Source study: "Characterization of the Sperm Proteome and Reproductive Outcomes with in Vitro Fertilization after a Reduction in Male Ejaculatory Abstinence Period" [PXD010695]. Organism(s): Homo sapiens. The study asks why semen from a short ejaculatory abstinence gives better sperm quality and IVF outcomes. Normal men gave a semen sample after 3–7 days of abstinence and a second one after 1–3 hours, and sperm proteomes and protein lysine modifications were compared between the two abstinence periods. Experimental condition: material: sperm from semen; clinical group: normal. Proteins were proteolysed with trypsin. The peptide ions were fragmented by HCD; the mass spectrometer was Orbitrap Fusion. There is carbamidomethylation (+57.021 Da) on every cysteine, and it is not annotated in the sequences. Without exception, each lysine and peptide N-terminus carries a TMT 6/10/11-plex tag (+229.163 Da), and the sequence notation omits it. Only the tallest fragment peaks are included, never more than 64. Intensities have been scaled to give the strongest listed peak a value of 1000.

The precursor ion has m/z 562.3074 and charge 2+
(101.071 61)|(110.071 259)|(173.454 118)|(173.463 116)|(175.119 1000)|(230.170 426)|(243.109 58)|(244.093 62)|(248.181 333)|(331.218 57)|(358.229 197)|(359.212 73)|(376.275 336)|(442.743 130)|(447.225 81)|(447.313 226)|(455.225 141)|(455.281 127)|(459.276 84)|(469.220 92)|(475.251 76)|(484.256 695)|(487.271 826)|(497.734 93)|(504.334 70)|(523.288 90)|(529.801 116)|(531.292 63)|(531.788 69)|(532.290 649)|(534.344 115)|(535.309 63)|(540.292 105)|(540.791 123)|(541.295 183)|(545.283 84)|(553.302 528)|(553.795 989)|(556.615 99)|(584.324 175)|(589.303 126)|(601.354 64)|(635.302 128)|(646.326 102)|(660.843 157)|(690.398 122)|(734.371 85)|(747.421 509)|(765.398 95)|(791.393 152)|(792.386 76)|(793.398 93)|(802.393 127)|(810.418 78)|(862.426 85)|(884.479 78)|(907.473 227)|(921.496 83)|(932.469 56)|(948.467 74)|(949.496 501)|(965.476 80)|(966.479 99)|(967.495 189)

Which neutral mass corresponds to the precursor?
Multiplying (m/z − 1.00728) by 2 gives a neutral mass of 1122.600 Da.

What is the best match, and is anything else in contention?
1. ETEGFRR (90%)

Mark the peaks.
175.119 y1; 331.218 y2; 535.309 y4; 765.398 y6; 359.212 b1; 589.303 b3; 646.326 b4; 793.398 b5; 949.496 b6; 475.251 b6++; 932.469 b6-NH3; 921.496 a6; 553.302 precursor-H2O++; 553.795 precursor-NH3++; 230.170 tag ion

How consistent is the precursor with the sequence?
The theoretical value, m/z 562.3065, yields a relative error of +1.6 ppm.

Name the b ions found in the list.
b1, b3, b4, b5 and b6.